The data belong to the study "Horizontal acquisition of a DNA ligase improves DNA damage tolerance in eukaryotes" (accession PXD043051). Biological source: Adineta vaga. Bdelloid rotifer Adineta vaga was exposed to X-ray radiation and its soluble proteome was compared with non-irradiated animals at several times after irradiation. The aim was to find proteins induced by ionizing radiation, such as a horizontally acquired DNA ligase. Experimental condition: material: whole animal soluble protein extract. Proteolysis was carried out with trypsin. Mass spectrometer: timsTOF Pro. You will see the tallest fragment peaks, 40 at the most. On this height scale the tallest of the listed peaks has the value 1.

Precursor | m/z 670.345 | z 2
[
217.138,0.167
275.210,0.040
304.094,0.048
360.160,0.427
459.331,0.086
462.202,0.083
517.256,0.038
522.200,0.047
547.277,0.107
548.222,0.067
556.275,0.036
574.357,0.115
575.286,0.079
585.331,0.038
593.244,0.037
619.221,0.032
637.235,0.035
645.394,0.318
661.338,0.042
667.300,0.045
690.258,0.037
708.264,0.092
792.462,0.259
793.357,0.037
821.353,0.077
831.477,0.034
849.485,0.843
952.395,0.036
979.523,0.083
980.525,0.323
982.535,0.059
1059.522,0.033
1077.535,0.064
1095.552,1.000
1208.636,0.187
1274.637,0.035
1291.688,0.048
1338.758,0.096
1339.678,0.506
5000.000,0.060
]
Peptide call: MLDMGFADAIKK (confidence 0.99)
Chemical formula: C59H98N14O17S2 | Calculated monoisotopic mass: 1338.6676 Da | Share of listed intensity explained: 79% | Measured neutral mass: 1338.675 Da | Order not shown by the fragments: none
Peaks accounted for: 275.210 -> y2 +KK | 459.331 -> y4 +AI | 574.357 -> y5 +D | 645.394 -> y6 +A | 792.462 -> y7 +F | 849.485 -> y8 +G | 980.525 -> y9 +M | 1095.552 -> y10 +D | 1208.636 -> y11 +L | 360.160 -> b3 +MLD | 548.222 -> b5 +MG | 952.395 -> b9 | 831.477 -> y8-H2O | 1077.535 -> y10-H2O | 217.138 -> a2 | 661.338 -> p-H2O 2+ | 1339.678 -> p | 304.094 -> DMG internal